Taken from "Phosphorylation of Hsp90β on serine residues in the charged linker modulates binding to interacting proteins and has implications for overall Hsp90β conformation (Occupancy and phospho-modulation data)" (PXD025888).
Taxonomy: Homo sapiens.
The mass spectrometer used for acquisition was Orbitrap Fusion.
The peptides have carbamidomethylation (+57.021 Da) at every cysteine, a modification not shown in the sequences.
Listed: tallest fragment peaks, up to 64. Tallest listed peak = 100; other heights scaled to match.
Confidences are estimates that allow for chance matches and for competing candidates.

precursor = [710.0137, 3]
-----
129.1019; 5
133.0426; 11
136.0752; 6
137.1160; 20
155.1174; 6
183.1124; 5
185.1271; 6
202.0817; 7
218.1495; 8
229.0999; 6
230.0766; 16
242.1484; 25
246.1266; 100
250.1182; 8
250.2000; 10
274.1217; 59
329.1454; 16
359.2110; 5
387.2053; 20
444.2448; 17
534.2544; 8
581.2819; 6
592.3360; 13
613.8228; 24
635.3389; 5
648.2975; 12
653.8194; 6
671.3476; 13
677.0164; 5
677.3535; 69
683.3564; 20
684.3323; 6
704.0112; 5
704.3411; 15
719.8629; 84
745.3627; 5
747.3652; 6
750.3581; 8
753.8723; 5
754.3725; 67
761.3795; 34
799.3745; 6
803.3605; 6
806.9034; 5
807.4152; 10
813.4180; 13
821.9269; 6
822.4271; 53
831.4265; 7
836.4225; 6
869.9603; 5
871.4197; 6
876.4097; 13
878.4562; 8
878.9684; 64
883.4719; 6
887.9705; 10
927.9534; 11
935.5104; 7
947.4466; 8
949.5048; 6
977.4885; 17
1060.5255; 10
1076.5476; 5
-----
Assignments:
185.13 y1 +R[Label:13C(6)15N(4)]
242.15 y2 +G
534.25 y4 +YE
648.30 y5 +N
761.38 y6 +I
876.41 y7 +D
947.45 y8 +A
1060.53 y9 +L
613.82 y10++ +R[Label:13C(6)15N(4)]
719.86 y12++ +PD
803.36 y13++ +S[Phospho]
871.42 y14++ +K[Label:13C(6)15N(2)]
581.28 y14+++
927.95 y15++ +I
274.12 b2 +CL
387.21 b3 +I
684.33 b11++
754.37 y13-H3PO4++
822.43 y14-H3PO4++
878.97 y15-H3PO4++
935.51 y16-H3PO4++
592.34 b5-H3PO4
635.34 b11-H3PO4++
133.04 a1
246.13 a2
359.21 a3
677.35 parent-H3PO4+++
704.01 parent-H2O+++
704.34 parent-NH3+++
250.20 int(IK[Label:13C(6)15N(2)])
136.08 Imm-Y
Best hit: CLIK[Label:13C(6)15N(2)]S[Phospho]PDR[Label:13C(6)15N(4)]LADINYEGR[Label:13C(6)15N(4)], confident
Mods: a heavy SILAC label on K4, phosphorylation on S5, a heavy SILAC label on R8 and a heavy SILAC label on R17
Share of listed intensity explained: 72%
Bonds covered: 13 of 16
Source protein: Nuclear pore complex protein Nup98-Nup96 (NUP98, P52948)
Position in protein: 835-851
Species: Homo sapiens
Order not fixed by the main ion series: C1-L2, P6-D7, Y14-E15